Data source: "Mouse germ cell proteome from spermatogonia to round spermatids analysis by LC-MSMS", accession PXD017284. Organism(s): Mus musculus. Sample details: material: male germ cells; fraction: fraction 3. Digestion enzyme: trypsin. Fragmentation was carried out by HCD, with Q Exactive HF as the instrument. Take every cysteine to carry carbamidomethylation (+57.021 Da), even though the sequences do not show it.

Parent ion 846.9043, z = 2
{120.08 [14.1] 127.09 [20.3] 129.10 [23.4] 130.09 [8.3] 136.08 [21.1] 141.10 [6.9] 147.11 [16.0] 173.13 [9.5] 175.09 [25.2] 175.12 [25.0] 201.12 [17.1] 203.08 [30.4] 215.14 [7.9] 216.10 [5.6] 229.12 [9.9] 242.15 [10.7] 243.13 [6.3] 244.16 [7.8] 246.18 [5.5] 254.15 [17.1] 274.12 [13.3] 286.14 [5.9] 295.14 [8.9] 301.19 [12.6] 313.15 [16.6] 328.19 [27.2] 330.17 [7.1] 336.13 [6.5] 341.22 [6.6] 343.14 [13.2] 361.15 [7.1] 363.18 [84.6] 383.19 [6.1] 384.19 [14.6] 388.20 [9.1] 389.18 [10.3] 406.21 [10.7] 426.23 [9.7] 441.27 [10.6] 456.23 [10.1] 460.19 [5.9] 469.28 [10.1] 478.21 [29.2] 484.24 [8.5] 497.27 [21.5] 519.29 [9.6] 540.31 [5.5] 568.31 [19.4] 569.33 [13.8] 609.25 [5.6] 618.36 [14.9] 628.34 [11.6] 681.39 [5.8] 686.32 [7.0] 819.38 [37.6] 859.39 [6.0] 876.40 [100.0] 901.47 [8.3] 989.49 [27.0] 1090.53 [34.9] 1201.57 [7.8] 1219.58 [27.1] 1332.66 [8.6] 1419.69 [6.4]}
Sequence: AMASLETIGPLMN(deam)GMR (99%)
Molecular formula: C70H121N19O23S3 | Calculated monoisotopic mass: 1691.8045 Da | Mass error: -6.2 ppm | Matched intensity: 54% | Bonds covered: 12 of 15 | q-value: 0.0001 | Source protein: DnaJ heat shock protein family (Hsp40) member C13 (Dnajc13, D4AFX7) | Residues: 2090-2105 | Species: Mus musculus
Matched peaks: internal SL-CO 173.13; a2 175.09; y1 175.12; internal SL 201.12; b2 203.08; internal TI 215.14; internal LE 243.13; b3 274.12; internal SLE 330.17; b4-H2O 343.14; b4 361.15; y3 363.18; y4-H2O 460.19; y4 478.21; y5 609.25; b7-H2O 686.32; y7 819.38; y8 876.40; y9 989.49; y10 1090.53; y11-H2O 1201.57; y11 1219.58; y12 1332.66; y13 1419.69